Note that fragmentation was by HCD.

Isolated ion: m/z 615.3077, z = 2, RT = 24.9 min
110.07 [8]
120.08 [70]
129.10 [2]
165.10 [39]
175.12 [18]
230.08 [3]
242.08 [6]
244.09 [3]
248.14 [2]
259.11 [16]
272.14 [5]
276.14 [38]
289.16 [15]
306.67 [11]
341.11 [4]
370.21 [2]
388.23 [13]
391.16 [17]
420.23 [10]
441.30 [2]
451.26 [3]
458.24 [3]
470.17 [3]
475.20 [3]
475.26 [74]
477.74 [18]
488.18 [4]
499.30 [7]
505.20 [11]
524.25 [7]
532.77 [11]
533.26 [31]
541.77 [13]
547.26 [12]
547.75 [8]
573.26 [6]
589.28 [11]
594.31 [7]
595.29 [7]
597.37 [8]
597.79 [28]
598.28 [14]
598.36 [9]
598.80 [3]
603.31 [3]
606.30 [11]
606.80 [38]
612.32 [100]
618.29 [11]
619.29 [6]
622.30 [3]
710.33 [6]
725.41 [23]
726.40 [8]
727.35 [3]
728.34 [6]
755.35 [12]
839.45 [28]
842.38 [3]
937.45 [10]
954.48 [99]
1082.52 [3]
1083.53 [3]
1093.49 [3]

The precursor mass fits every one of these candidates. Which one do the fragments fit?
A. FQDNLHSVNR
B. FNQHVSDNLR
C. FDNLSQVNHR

Answer: A, FQDNLHSVNR.

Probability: 99%
Peak annotations: imm. H at 110.07, imm. F at 120.08, y1 at 175.12, int(DN) at 230.08, int(QD) at 244.09, a2 at 248.14, b2-NH3 at 259.11, y2-NH3 at 272.14, b2 at 276.14, y2 at 289.16, y5^2 at 306.67, y3 at 388.23, b3 at 391.16, y7^2 at 420.23, y4-NH3 at 458.24, y4 at 475.26, y8^2 at 477.74, b4-NH3 at 488.18, b4 at 505.20, y9-H2O^2 at 532.77, y9-NH3^2 at 533.26, y9^2 at 541.77, y5-H2O at 594.31, y5-NH3 at 595.29, prec-H2O^2 at 606.30, prec-NH3^2 at 606.80, y5 at 612.32, b5 at 618.29, y6 at 725.41, b6 at 755.35, y7 at 839.45, b7 at 842.38, y8-NH3 at 937.45, y8 at 954.48